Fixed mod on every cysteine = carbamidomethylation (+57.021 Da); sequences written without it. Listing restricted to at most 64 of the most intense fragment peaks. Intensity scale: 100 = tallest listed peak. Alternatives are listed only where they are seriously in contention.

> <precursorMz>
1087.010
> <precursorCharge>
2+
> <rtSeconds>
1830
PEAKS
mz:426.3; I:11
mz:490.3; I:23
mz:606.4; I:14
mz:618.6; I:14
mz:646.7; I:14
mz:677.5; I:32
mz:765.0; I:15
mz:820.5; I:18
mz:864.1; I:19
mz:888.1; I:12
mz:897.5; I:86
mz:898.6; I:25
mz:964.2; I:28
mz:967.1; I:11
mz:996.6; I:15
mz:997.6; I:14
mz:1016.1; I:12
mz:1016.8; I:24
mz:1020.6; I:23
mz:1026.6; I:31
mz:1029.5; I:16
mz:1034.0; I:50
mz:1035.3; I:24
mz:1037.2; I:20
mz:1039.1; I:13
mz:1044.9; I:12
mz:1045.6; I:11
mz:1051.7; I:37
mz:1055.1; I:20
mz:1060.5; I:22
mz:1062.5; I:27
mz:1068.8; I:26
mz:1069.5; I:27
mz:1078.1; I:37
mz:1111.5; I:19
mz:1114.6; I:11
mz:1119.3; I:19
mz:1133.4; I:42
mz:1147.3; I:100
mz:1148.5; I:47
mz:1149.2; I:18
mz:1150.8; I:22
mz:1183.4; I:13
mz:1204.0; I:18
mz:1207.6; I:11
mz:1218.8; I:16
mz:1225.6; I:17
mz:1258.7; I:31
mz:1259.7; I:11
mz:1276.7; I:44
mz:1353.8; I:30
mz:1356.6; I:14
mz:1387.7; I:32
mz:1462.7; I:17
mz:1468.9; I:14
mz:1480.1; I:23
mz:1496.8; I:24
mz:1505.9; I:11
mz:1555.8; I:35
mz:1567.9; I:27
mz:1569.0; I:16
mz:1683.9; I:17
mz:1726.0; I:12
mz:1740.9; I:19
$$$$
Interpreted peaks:
y5 606.4
y8 897.5
y10 1111.5
y11 1225.6
y13 1353.8
y15 1555.8
y17 1683.9
y20^2 1016.1
y21^2 1051.7
b5 490.3
b7 618.6
b9 820.5
b12 1062.5
b14 1276.7
b16 1496.8
b17 1567.9
b12-17 1045.6
b14-18 1258.7
y6 or y13^2 677.5
p-18^2 1078.1
y8 13C 898.6
b17 13C 1569.0
Best candidate: AAYLAGASDGANTIGYAGDWTK, probability 99%
PTMs: none
Formula: C96H141N25O33
Species: Eubacterium limosum
Measured neutral mass: 2172.005 Da
Order taken from the database: Y3-A5, G6-A7, S8-D9, G10-A11, T13-I14, G15-Y16, G18-K22

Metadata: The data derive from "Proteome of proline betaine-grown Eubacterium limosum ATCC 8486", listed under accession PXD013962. In terms of species, the sample is from Eubacterium limosum. Sample details: strain: ATCC 8486; material: cells; medium: defined medium with 50 mM proline betaine; treatment: growth substrate proline betaine. Proteins were proteolysed with trypsin. The mass spectrometer used for acquisition was Orbitrap Fusion. Expect fragment mass errors of up to 0.5 m/z.